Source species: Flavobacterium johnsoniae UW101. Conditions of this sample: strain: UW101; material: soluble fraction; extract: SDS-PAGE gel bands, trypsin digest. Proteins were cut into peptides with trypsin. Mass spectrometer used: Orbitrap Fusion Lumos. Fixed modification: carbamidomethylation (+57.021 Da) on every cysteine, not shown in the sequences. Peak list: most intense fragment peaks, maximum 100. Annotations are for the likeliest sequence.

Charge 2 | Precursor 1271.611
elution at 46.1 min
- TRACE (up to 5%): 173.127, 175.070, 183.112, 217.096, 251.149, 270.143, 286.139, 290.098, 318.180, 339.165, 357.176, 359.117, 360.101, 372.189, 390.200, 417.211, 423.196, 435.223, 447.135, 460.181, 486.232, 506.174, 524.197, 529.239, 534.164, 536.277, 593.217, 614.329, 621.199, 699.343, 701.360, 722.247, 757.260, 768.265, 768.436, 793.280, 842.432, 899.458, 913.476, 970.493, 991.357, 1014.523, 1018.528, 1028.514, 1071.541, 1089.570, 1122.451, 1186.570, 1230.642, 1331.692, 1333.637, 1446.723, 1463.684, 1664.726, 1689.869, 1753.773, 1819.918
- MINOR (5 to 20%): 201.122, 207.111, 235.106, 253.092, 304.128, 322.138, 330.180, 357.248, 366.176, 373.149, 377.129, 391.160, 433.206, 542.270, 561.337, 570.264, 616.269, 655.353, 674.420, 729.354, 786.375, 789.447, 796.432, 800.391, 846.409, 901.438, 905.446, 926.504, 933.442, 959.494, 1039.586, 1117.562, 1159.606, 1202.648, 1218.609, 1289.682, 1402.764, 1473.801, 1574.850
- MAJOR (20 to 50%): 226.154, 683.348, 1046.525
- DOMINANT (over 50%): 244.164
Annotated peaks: 244.164 [y2], 357.248 [y3], 561.337 [y5], 674.420 [y6], 789.447 [y7], 926.504 [y8], 1039.586 [y9], 1202.648 [y10], 1289.682 [y11], 1402.764 [y12], 1473.801 [y13], 1574.850 [y14], 1689.869 [y15], 201.122 [b2], 435.223 [b4], 1753.773 [b16], 226.154 [y2-H2O], 183.112 [b2-H2O], 330.180 [b3-H2O], 417.211 [b4-H2O], 1122.451 [b11-H2O], 173.127 [a2], 286.139 [int DLG], 290.098 [int SSD], 304.128 [int SFS-H2O], 318.180 [int LGF], 322.138 [int SFS], 360.101 [int DED], 366.176 [int LHD], 377.129 [int SSSD], 423.196 [int HDLG], 433.206 [int DLGF], 447.135 [int SDED], 529.239 [int YLHD]
Match: ISFSSSDEDTALSYLHDLGFIPK 0.99
Mods: none
Calculated monoisotopic mass: 2541.2275 Da
Protein match: Sulfite reductase (Ferredoxin) (Fjoh_1504, A5FJT6)
Location: 171-193
Protein's organism: Flavobacterium johnsoniae
Observed mass: 2541.207 Da